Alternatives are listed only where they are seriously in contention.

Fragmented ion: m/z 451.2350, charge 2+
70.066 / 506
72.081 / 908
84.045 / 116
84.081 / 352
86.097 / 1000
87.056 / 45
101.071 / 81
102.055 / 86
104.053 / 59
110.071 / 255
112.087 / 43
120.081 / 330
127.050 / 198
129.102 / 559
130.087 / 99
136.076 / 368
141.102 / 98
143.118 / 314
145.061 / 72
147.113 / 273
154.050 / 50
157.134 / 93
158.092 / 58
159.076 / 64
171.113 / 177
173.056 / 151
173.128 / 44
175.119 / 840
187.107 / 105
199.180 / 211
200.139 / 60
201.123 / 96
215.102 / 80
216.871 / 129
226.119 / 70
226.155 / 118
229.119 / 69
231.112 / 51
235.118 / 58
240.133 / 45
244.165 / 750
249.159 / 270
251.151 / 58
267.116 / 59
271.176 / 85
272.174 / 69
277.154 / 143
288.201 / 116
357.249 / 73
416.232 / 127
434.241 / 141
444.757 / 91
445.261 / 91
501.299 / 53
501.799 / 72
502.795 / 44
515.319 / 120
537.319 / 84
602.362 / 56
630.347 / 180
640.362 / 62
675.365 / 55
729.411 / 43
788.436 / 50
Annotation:
147.11	y1+ +K
244.17	y2+ +P
357.25	y3+ +L
515.32	y5+ +AS
630.35	y6+ +D
729.41	y7+ +V
173.06	b2+ +GD
129.10	y1-H2O+
130.09	y1-NH3+
226.16	y2-H2O+
249.16	y5-H2O++
145.06	a2+
70.07	immonium P
72.08	immonium V
84.08	immonium K-NH3
86.10	immonium L/I
Best match: GDVDASLPK (almost certain, 99%)
Modifications: none
Formula: C38H64N10O15
Calculated monoisotopic mass: 900.4553 Da
Mass error: +0.2 ppm
Explained intensity: 49%
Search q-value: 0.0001
Taxon: Mus musculus
Measured neutral mass: 900.455 Da

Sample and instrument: The sample is from Mus musculus. Recorded for this sample: strain: NRAS-mutated mouse melanoma cells; material: cultured melanoma cells; medium: HAM F-12 with 10% fetal bovine serum; extract: anti-ARAF immunoprecipitation, on-bead tryptic digest. Protease for the digest: trypsin. Instrument = Q Exactive HF-X; fragmentation = HCD.